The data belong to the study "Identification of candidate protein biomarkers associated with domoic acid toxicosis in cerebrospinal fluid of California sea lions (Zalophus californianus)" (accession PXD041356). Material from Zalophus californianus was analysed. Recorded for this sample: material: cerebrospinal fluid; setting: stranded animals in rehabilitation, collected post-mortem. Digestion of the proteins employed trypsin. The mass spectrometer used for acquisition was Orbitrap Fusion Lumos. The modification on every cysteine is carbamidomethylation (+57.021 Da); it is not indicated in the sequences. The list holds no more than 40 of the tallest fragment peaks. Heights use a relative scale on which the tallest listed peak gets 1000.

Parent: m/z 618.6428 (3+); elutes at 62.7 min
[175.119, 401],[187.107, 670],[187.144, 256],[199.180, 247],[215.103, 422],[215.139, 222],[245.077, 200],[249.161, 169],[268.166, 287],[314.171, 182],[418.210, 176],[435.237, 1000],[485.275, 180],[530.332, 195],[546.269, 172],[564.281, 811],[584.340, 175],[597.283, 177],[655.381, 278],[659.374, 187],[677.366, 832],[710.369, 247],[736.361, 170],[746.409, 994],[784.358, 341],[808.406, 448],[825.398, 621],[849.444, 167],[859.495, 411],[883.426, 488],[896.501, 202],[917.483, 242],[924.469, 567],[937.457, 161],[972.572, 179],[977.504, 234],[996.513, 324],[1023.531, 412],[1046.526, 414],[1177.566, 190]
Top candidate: KENIVAFDEMIEPYR, 99%
Share of listed intensity explained: 39%
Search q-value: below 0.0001
Source protein: Solute carrier family 12 member 2 isoform X1 (SLC12A2, A0A6J2E0M9)
Residues: 1091-1105
Order not shown by the fragments: K1-I4, F7-D8, P13-Y14
Marked peaks:
y1: 175.119
y3-NH3: 418.210
y3: 435.237
b4: 485.275
y4-H2O: 546.269
y4: 564.281
b5: 584.340
b6: 655.381
y5: 677.366
y6: 808.406
b8: 917.483
y7: 937.457
b9: 1046.526
b10: 1177.566
Likely also present: YKEEYAVLISEAQAIK, 3+, precursor 619.00. Ions: y5 530.332, y6 659.374, y7 746.409, b6 784.358, y8 859.495, b7 883.426, y9 972.572, b8 996.513